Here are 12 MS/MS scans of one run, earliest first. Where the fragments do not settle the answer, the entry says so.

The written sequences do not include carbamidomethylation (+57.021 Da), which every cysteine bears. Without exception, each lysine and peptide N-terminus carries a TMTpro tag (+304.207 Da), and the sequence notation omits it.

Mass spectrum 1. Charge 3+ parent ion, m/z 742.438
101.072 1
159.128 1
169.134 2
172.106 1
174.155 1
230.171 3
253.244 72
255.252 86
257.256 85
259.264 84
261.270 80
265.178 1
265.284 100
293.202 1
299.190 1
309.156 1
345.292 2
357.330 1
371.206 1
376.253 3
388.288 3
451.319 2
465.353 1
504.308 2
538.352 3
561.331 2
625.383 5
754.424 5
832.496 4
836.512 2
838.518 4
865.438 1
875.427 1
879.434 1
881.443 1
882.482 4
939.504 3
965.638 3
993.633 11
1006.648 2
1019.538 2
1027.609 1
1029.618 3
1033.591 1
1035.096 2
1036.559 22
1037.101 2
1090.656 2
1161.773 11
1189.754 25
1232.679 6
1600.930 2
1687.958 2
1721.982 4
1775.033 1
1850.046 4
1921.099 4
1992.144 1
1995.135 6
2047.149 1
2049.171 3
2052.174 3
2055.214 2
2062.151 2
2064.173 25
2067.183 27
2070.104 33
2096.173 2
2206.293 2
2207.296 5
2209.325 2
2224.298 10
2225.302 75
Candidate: AQGKPVPGQESSK 90%
Calculated mass: 2224.2997 Da
Peak labels: 101.072: Q immonium, 376.253: b1, 451.319: y1, 504.308: b2, 538.352: y2, 561.331: b3, 625.383: y3, 754.424: y4, 882.482: y5, 939.504: y6, 965.638: a4, 993.633: b4, 1019.538: y7-NH3, 1036.559: y7, 1189.754: b6, 1232.679: y9, 1600.930: b10, 1687.958: b11, 1850.046: y12, 2225.302: precursor

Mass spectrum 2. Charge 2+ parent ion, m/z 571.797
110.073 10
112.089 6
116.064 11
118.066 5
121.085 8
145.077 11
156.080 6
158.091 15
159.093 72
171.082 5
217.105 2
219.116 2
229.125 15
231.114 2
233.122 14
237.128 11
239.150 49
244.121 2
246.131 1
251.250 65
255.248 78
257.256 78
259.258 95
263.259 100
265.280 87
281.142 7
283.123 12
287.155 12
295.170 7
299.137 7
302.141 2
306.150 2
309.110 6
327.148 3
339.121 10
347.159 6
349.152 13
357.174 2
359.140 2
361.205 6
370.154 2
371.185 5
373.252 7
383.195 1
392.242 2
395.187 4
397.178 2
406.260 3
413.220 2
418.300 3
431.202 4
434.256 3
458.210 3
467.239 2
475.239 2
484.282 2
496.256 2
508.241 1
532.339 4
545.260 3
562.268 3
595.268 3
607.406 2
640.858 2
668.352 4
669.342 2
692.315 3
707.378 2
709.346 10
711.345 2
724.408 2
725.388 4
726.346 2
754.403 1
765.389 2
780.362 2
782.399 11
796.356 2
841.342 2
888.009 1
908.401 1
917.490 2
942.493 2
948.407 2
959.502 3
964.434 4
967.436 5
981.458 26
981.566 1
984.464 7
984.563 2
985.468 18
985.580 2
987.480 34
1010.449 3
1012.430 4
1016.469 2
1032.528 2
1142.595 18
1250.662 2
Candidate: EFSGGWR 90%
Calculated mass: 1141.5841 Da
Peak labels: 158.091: y1-NH3, 159.093: W immonium, 361.205: y2, 406.260: a1, 434.256: b1, 458.210: y4-NH3, 475.239: y4, 562.268: y5, 668.352: b3, 692.315: y6-NH3, 707.378: b4-H2O, 709.346: y6, 725.388: b4, 754.403: a5, 782.399: b5, 1142.595: precursor

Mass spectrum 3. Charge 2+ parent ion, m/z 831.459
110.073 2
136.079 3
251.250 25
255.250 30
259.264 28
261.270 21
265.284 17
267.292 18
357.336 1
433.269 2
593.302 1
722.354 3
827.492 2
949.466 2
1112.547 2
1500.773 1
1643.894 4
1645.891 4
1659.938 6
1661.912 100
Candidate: QCEINYVK 90%
Calculated mass: 1660.9104 Da | Protein match: Protein FRG1 (Frg1, A0A3L7IJ78)
Peak labels: 433.269: b1, 593.302: b2, 722.354: b3, 827.492: y4, 949.466: b5, 1112.547: b6, 1661.912: precursor

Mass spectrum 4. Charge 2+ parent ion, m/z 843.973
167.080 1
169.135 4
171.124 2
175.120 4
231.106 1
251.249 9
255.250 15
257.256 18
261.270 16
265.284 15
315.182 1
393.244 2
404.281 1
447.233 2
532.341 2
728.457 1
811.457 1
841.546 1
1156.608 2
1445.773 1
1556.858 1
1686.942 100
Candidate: VGAPVIGLNDSGGAR 90%
Calculated mass: 1685.9385 Da
Peak labels: 175.120: y1, 404.281: b1, 447.233: y5, 532.341: b3, 728.457: b5, 841.546: b6, 1686.942: precursor

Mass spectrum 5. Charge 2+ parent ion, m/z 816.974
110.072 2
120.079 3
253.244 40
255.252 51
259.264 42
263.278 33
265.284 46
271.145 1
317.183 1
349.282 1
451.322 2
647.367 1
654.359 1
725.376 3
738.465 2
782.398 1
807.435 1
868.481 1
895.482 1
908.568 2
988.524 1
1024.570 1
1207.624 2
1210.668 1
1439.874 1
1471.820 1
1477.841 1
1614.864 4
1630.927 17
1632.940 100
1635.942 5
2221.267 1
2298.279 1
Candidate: IFNESTSVK 90%
Calculated mass: 1631.9380 Da
Peak labels: 120.079: F immonium, 451.322: y1, 738.465: y4, 895.482: b5, 1632.940: precursor

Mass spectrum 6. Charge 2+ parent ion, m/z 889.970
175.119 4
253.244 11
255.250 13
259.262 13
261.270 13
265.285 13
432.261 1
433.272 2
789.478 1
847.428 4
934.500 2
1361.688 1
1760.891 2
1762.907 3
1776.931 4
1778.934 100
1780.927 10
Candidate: QAWVITGGDDSGIR 60%
Peak labels: 175.119: y1, 432.261: y4, 433.272: b1, 1778.934: precursor

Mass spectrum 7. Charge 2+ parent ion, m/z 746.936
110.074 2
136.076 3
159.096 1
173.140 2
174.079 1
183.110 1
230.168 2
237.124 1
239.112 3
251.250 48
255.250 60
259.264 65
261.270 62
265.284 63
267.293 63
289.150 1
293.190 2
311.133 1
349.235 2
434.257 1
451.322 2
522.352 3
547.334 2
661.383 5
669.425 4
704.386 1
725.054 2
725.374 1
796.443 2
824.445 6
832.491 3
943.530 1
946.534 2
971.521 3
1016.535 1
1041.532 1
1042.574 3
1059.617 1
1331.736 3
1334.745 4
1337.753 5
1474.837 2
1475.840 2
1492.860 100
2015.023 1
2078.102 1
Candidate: ELNYFAK 90%
Calculated mass: 1491.8583 Da
Peak labels: 136.076: Y immonium, 434.257: b1, 451.322: y1, 522.352: y2, 547.334: b2, 661.383: b3, 669.425: y3, 824.445: b4, 832.491: y4, 946.534: y5, 971.521: b5, 1042.574: y6-NH3, 1059.617: y6, 1492.860: precursor

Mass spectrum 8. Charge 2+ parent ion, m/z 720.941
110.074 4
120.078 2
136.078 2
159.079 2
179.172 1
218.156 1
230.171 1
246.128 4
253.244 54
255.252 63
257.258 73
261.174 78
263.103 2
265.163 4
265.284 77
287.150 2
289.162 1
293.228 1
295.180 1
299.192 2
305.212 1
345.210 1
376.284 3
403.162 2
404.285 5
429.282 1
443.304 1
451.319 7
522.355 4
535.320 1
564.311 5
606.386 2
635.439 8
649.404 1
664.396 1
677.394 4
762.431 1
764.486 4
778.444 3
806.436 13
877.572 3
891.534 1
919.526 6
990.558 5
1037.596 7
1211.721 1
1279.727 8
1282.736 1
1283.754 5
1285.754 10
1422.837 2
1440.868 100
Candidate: VCLELAK 90%
Calculated mass: 1439.8667 Da
Peak labels: 305.212: tag ion, 376.284: a1, 404.285: b1, 451.319: y1, 522.355: y2, 564.311: b2, 635.439: y3, 649.404: a3, 677.394: b3, 764.486: y4, 778.444: a4, 806.436: b4, 877.572: y5, 919.526: b5, 990.558: b6, 1037.596: y6, 1440.868: precursor

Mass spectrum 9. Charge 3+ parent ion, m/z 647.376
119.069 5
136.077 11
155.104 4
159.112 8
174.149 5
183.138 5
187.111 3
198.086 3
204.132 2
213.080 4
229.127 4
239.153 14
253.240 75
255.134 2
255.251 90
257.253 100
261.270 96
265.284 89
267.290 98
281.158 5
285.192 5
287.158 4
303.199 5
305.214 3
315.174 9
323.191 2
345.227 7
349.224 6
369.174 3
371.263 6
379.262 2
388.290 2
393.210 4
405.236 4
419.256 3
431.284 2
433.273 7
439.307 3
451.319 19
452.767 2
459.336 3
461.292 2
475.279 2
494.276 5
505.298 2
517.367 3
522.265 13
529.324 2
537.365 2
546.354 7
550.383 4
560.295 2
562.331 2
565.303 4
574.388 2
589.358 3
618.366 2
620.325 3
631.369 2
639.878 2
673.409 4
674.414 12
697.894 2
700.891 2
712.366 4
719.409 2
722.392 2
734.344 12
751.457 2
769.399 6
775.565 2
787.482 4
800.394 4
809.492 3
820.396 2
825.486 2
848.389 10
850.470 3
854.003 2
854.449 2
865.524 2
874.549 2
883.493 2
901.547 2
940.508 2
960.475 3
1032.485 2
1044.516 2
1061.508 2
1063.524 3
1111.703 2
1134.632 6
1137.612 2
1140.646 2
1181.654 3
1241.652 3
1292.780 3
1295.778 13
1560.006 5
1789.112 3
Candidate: QLQINVDCTLK 90%
Calculated mass: 1939.1058 Da | Protein match: TGF-beta-activated kinase 1 and MAP3K7-binding protein 3 isoform X1 (Tab3, A0A9J7GPP0)
Peak labels: 305.214: tag ion, 433.273: b1, 451.319: y1, 529.324: b2-NH3, 546.354: b2, 674.414: b3, 697.894: y9(2+), 825.486: y4, 901.547: b5, 940.508: y5

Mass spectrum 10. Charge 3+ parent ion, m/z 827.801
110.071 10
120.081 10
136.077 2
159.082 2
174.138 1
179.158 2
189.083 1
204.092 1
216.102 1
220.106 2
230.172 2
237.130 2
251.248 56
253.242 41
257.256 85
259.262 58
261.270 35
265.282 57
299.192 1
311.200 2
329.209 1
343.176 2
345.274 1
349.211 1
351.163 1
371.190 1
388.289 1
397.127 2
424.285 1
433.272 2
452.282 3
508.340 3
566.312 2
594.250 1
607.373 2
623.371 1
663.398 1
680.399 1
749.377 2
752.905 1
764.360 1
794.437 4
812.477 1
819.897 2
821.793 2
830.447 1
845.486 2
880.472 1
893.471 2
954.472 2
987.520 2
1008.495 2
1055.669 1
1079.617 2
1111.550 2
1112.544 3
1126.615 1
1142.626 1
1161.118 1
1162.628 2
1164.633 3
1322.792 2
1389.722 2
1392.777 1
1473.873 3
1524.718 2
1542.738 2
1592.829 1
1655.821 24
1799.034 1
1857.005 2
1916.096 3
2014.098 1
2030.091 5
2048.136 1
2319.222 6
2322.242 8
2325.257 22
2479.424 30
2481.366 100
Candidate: FNPETDFLTGKDGK 90%
Calculated mass: 2480.3733 Da
Peak labels: 120.081: F immonium, 424.285: a1, 452.282: b1, 508.340: y2, 607.373: y6(2+), 623.371: y3, 821.793: precursor-H2O(3+), 845.486: y10(2+), 893.471: b5, 987.520: b12(2+), 1008.495: b6, 1055.669: y4, 1473.873: y8, 2030.091: y13, 2481.366: precursor

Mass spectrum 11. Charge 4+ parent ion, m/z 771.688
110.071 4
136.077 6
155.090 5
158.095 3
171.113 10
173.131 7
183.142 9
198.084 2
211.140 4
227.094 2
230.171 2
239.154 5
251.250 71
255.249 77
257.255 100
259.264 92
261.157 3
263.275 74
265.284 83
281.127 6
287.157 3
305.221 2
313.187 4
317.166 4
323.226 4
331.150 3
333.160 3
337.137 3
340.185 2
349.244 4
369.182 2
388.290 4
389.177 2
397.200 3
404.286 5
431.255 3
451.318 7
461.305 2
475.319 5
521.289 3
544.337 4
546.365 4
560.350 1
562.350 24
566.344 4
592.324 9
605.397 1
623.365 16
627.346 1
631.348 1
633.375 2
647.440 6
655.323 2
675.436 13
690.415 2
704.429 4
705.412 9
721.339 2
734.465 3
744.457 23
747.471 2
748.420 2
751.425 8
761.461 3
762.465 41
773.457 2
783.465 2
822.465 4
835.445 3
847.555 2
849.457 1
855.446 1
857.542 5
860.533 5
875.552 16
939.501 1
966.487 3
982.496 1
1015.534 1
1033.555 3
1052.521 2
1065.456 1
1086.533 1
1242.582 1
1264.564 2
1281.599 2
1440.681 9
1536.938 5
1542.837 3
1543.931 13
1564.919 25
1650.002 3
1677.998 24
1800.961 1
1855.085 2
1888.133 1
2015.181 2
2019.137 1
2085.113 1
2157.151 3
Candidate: SEALGVGDVKLPLEMNAQGDK 90%
Calculated mass: 3082.7154 Da | Protein match: Testin (Tes, A0A9J7KEE1)
Peak labels: 451.318: y1, 521.289: b2, 566.344: y2, 592.324: b3, 623.365: y3, 705.412: b4, 751.425: y4, 822.465: y5, 1015.534: b8-H2O, 1033.555: b8, 1564.919: b10, 1650.002: a11, 1677.998: b11, 1888.133: b13

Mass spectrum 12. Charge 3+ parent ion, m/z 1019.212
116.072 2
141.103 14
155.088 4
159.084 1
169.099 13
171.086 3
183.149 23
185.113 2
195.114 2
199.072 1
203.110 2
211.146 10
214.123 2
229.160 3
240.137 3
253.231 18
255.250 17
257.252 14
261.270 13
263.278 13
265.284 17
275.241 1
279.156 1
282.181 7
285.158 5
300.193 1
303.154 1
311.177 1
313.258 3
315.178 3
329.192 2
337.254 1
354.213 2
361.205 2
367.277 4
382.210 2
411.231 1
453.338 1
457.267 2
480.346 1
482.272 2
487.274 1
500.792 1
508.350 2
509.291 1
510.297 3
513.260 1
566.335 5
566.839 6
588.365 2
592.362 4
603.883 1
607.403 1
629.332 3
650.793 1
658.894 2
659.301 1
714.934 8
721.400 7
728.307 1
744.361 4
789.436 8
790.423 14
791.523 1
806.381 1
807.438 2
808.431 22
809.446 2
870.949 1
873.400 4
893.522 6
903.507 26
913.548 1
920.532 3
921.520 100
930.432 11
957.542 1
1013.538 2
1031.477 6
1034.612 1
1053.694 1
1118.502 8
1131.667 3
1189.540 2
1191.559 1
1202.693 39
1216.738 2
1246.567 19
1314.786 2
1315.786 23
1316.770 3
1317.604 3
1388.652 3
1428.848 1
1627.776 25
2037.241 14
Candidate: SSLESIPLALLPAAAAGASTGEDTAGAGPR 99%
Calculated mass: 3054.6158 Da
Peak labels: 183.149: int IP-CO, 211.146: int IP, 282.181: int PLA, 285.158: int AAAA, 315.178: y7(2+), 329.192: y3, 382.210: int PAAAA, 508.350: int PLALL, 592.362: b3, 629.332: y7, 650.793: y15-NH3(2+), 659.301: y15(2+), 721.400: b4, 744.361: y8, 790.423: b5-H2O, 808.431: b5, 873.400: y9, 893.522: a6, 903.507: b6-H2O, 921.520: b6, 930.432: y10, 1013.538: precursor-NH3(3+), 1031.477: y11, 1118.502: y12, 1131.667: b8, 1189.540: y13, 1202.693: b9, 1246.567: y14, 1315.786: b10, 1317.604: y15, 1388.652: y16, 1428.848: b11, 1627.776: y19

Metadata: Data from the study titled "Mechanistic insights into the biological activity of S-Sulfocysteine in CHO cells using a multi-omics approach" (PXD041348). Organism(s): Cricetulus griseus. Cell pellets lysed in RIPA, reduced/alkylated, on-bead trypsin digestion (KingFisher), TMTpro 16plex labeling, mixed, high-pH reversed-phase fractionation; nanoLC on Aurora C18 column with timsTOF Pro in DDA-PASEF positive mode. Sample details: run type: fraction series; strain: CHO-K1 GS; material: cells; extract: tryptic peptides, high pH reversed-phase fraction; fraction: fraction 3. Proteins were subjected to digestion with trypsin. The mass spectrometer used for acquisition was timsTOF Pro.